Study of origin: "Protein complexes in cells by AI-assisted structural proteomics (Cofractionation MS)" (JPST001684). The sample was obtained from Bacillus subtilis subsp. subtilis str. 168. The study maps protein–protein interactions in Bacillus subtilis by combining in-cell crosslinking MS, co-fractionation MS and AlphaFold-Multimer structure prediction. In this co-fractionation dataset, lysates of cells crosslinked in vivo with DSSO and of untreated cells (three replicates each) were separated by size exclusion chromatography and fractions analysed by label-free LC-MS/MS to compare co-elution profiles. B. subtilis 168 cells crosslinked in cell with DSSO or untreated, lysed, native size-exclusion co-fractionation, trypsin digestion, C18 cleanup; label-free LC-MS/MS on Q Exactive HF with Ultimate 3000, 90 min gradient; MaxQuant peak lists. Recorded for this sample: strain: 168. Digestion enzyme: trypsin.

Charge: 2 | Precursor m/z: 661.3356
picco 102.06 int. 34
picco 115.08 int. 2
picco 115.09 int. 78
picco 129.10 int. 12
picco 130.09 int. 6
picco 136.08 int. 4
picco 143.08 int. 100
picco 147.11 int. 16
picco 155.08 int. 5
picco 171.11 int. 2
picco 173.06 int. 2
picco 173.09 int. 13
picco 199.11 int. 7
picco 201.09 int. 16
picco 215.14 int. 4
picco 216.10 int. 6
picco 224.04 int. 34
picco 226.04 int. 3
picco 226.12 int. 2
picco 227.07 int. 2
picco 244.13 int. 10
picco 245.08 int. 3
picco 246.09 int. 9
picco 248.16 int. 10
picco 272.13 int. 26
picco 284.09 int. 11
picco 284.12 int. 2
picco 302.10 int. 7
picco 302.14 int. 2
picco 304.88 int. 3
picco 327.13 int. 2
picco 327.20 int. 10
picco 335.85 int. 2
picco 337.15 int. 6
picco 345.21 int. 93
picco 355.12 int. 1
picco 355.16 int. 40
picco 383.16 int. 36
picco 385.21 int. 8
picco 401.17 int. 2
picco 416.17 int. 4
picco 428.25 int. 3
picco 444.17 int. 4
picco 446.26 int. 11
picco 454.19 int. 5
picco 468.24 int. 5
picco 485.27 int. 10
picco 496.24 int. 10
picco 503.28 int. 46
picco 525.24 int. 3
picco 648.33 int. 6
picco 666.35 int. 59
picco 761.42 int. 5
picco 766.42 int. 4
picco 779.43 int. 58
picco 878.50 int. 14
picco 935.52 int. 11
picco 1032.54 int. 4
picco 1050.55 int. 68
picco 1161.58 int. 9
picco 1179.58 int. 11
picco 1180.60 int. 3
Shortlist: {"AAEN(+0.98)GVLYGTPTK": "99%"}
Error: +0.4 ppm
Intensity explained: 79%
Cleavages seen: 11 of 12
Organism: Bacillus subtilis
Measured neutral mass: 1320.657 Da
Order taken from the database: none
Ions assigned: imm(E) 102.06, a2 115.09, y1-H2O 129.10, y1-NH3 130.09, imm(Y) 136.08, b2 143.08, y1 147.11, int(TP-CO) 171.11, int(N(+0.98)G) 173.06, int(AE-CO) 173.09, int(TP) 199.11, int(AE) 201.09, int(EN(+0.98)-H2O) 227.07, a3 244.13, int(EN(+0.98)) 245.08, y2 248.16, b3 272.13, int(EN(+0.98)G-H2O) 284.09, int(EN(+0.98)G) 302.10, y3-H2O 327.20, y3 345.21, int(N(+0.98)GVL) 385.21, int(EN(+0.98)GV) 401.17, y4-H2O 428.25, y4 446.26, y5-H2O 485.27, y5 503.28, b6-H2O 525.24, y6-H2O 648.33, y6 666.35, y7-H2O 761.42, y7 779.43, y8 878.50, y9 935.52, y10-H2O 1032.54, y10 1050.55, y11-H2O 1161.58